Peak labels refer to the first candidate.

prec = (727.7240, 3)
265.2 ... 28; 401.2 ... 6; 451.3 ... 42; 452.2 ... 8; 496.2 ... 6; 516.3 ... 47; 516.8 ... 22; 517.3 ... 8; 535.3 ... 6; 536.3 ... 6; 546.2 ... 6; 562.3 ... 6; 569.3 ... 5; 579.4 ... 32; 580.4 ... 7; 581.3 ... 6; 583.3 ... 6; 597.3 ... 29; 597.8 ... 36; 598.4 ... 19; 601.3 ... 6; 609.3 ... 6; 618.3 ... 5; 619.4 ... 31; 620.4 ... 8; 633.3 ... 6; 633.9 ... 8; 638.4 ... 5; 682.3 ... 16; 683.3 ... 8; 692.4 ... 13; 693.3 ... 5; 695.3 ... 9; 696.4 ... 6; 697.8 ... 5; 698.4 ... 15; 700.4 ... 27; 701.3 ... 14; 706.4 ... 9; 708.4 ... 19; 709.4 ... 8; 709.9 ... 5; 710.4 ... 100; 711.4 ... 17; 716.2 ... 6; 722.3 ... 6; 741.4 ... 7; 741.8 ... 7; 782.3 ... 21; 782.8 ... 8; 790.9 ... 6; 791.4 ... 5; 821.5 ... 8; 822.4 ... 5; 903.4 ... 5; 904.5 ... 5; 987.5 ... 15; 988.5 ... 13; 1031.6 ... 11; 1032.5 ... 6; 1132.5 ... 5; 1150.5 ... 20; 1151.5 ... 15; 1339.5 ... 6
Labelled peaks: 451.3 -> y1+ +K(+304.21), 579.4 -> y2+ +Q, 708.4 -> y3+ +E, 821.5 -> y4+ +L, 1031.6 -> y6+ +PI, 516.3 -> y6++, 597.8 -> y7++ +Y, 633.9 -> y8++ +A, 698.4 -> y9++ +E, 741.4 -> y10++ +S, 790.9 -> y11++ +V, 601.3 -> b5+, 700.4 -> b6+ +V, 987.5 -> b9+ +SEA, 1150.5 -> b10+ +Y, 562.3 -> y2-NH3+, 583.3 -> b5-H2O+, 682.3 -> b6-H2O+, 1132.5 -> b10-H2O+, 452.2 -> y1+ isotope, 580.4 -> y2+ isotope, 701.3 -> b6+ isotope, 709.4 -> y3+ isotope, 822.4 -> y4+ isotope, 1032.5 -> y6+ isotope, 1151.5 -> b10+ isotope
Top candidate: ETQELVSEAYPILEQK(+304.21)
How sure: 99%
Mods: a TMTpro tag on K16; Monoisotopic mass: 2180.1537 Da; Bond coverage: 10 of 15; Organism: Homo sapiens; Observed mass: 2180.150 Da

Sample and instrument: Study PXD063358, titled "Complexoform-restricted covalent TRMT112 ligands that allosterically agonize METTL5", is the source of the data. The sample under study is from Homo sapiens. The proteins had been digested by trypsin. Fragment ions were generated by CID. Fragment m/z values are accurate only to about 0.5.